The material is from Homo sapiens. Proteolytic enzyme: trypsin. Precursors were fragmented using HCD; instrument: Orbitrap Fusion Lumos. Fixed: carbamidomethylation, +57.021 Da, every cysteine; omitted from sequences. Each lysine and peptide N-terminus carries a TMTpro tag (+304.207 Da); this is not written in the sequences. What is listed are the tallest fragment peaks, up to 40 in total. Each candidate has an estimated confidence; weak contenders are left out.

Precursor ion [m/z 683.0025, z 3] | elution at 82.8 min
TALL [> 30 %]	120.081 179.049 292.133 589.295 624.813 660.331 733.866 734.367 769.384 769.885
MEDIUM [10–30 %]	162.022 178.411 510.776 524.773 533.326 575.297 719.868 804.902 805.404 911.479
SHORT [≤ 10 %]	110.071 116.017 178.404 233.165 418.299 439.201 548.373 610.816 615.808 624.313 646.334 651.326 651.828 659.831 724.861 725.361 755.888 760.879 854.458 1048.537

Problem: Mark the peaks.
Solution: 179.049 y1, 292.133 y2, 439.201 y3, 418.299 b1, 533.326 b2, 854.458 b5, 911.479 b6, 1048.537 b7, 524.773 b7++, 589.295 b8++, 624.813 b9++, 660.331 b10++, 733.866 b11++, 769.384 b12++, 804.902 b13++, 615.808 b9-H2O++, 651.326 b10-H2O++, 724.861 b11-H2O++, 110.071 immonium H, 120.081 immonium F, 651.828 b10-H2O++ iso1, 725.361 b11-H2O++ iso1, 734.367 b11++ iso1, 769.885 b12++ iso1, 805.404 b13++ iso1

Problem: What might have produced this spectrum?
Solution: IDYGTGHEAAFAAFLC
Confidence: very high
Runners-up: none

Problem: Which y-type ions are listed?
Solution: y1, y2 and y3.

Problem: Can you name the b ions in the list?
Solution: b1, b2, b5, b6, b7, b8, b9, b10, b11, b12 and b13.

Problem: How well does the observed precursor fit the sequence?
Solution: Calc. m/z 683.0020, error +0.7 ppm.